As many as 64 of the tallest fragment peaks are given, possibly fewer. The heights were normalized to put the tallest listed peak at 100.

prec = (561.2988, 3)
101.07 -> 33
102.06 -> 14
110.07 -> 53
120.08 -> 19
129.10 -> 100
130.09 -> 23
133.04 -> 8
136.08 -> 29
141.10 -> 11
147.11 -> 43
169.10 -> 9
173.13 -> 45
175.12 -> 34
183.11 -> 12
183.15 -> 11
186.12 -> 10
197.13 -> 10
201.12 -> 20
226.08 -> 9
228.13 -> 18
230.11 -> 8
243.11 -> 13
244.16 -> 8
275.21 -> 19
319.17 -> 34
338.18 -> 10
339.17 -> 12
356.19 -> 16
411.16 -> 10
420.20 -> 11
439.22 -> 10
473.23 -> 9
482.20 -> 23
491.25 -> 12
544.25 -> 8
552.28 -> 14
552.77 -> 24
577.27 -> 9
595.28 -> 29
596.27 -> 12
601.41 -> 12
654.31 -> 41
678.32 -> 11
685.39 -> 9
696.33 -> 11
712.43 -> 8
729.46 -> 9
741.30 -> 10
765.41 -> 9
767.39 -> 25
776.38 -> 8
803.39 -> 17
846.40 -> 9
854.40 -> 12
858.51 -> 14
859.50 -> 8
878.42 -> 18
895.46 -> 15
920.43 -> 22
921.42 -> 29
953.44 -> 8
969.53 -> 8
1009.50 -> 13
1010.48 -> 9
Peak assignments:
147.11  y1
275.21  y2
601.41  y5
729.46  y6
858.51  y7
411.16  b4
482.20  b5
595.28  b6
696.33  b7
953.44  b9
129.10  y1-18
130.09  y1-17
712.43  y6-17
969.53  y8-17
577.27  b6-18
678.32  b7-18
356.19  int(QNL)
101.07  Imm-Q
102.06  Imm-E
110.07  Imm-H
Plausible peptides:
* TGHDALTQEQNLVKK (99%)
Theoretical neutral mass: 1680.8795 Da | Mass error: -2.9 ppm | Matched intensity: 40% | Measured neutral mass: 1680.875 Da | Residues the ladder does not order: T1-D4, N11-V13

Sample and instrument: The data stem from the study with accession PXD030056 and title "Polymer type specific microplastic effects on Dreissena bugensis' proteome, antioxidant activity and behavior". The sample comes from Dreissena rostriformis bugensis. Digestion enzyme: trypsin. The instrument was Q Exactive HF-X.